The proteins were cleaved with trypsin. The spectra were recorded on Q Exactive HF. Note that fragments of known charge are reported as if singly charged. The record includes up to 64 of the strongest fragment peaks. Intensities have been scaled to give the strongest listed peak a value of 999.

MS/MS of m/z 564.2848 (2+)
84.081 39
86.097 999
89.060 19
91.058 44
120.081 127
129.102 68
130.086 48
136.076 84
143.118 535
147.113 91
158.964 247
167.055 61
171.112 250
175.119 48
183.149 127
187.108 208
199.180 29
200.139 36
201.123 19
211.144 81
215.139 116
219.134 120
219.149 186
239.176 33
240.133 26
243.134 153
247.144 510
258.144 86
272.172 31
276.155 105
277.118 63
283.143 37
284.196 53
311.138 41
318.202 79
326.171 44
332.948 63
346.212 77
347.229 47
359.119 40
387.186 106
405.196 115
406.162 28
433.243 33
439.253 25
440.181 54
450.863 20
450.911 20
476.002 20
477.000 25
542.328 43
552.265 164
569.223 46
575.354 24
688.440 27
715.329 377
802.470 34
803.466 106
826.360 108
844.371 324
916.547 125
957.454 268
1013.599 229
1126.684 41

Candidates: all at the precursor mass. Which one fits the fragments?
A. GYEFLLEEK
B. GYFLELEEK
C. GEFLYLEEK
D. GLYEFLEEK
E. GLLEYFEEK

E, i.e. GLLEYFEEK. Matched b and y ions stand at 3 for A, 3 for B, 3 for C, 5 for D and 9 for E.

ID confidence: confident, 99%
Explained peaks: [(147.11, "y1"), (276.16, "y2"), (405.20, "y3"), (552.27, "y4"), (715.33, "y5"), (844.37, "y6"), (957.45, "y7"), (171.11, "b2"), (284.20, "b3"), (129.10, "y1-H2O"), (130.09, "y1-NH3"), (258.14, "y2-H2O"), (387.19, "y3-H2O"), (826.36, "y6-H2O"), (143.12, "a2"), (215.14, "internal LE-CO"), (243.13, "internal LE"), (277.12, "internal FE"), (283.14, "internal YF-CO"), (311.14, "internal YF"), (406.16, "internal FEE"), (440.18, "internal EYF"), (569.22, "internal EYFE"), (84.08, "imm(K-NH3)"), (86.10, "imm(L/I)"), (120.08, "imm(F)"), (136.08, "imm(Y)")]